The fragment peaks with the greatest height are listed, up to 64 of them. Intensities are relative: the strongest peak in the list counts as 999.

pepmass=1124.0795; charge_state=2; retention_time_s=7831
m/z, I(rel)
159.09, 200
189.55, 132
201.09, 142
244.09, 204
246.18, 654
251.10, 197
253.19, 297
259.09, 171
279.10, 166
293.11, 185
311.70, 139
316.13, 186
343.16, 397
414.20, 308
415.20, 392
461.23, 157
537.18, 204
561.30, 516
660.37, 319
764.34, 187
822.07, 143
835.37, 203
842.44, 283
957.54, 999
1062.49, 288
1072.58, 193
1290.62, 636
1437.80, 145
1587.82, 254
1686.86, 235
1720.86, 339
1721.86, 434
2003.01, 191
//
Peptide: IDGAVAPDHWLDPSIVWEVK (confidence 90%)
Modifications: none | Theoretical neutral mass: 2246.1372 Da | Precursor error: +3.2 ppm | Matched intensity: 65% | Cleavages seen: 7 of 19 | Source protein: DNA ligase 1 (Lig1, P37913) | Residues: 824-843 | Order not fixed by the main ion series: I1-A6, P7-W10, P13-I15, W17-E18, V19-K20
Annotated peaks:
159.09,imm W
244.09,internal DGA
246.18,y2
316.13,internal WE
343.16,internal DGAV
415.20,internal WLD
561.30,y4
660.37,y5
764.34,internal PDHWLD
957.54,y8
1062.49,b10
1072.58,y9
1290.62,b12
1686.86,b16
1720.86,y14
1721.86,y14 isotope

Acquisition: Biological source: Mus musculus. Cleavage enzyme: trypsin. How were the spectra acquired? On Q Exactive Plus, using HCD.